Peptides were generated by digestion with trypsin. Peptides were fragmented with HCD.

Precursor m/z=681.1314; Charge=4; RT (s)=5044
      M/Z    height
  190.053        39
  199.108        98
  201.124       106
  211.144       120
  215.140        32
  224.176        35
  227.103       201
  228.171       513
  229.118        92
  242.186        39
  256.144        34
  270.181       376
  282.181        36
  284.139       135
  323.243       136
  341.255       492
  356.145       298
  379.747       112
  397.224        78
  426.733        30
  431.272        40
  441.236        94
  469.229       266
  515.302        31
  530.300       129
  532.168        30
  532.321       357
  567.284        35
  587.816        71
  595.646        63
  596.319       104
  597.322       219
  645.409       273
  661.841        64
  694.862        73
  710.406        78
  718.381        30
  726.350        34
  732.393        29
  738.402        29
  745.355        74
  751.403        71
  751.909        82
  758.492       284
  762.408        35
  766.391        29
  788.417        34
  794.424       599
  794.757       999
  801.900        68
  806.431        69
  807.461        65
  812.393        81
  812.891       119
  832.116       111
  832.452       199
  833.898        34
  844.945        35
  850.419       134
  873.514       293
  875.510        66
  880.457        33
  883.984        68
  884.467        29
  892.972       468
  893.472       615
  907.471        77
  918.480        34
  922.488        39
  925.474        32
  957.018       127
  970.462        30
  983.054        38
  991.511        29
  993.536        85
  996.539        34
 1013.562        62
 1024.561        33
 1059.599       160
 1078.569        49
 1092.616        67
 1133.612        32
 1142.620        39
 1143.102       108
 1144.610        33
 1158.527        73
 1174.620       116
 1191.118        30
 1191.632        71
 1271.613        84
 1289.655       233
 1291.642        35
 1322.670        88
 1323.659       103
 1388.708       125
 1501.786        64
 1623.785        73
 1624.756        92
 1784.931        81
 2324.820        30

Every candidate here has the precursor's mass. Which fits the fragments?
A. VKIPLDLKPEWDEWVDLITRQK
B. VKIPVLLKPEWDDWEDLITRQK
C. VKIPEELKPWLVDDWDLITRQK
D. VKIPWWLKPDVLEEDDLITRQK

Choice C, VKIPEELKPWLVDDWDLITRQK. Ion types: b and y; matched: 12 for A, 12 for B, 25 for C and 12 for D.

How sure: high
Fragment matches: y3 431.27; y4 532.32; y5 645.41; y6 758.49; y6^2+ 379.75; y7 873.51; y8 1059.60; y8^2+ 530.30; y9 1174.62; y9^2+ 587.82; y10 1289.66; y11 1388.71; y11^2+ 694.86; y12 1501.79; y12^2+ 751.40; y14 1784.93; y14^2+ 892.97; y14^3+ 595.65; y15^2+ 957.02; y16^2+ 1013.56; y19^2+ 1191.12; y19^3+ 794.42; y20^3+ 832.12; b2 228.17; b3 341.26; y4-NH3 515.30; y14-NH3^2+ 884.47; y18-H2O^2+ 1133.61; b2-NH3 211.14; b3-H2O 323.24; int(PE-CO) 199.11; int(DL-CO) 201.12; int(IT) 215.14; int(PE) 227.10; int(DL) 229.12; int(KI) 242.19; int(PW-CO) 256.14; int(PW) 284.14; int(PEE) 356.15; int(PWL) 397.22; int(IPEE) 469.23; int(DDWD) 532.17; int(PEELK) 597.32; int(PWLVDD) 726.35; y12^2+ M+1 751.91; y19^3+ M+1 794.76; y20^3+ M+1 832.45; y14^2+ M+1 893.47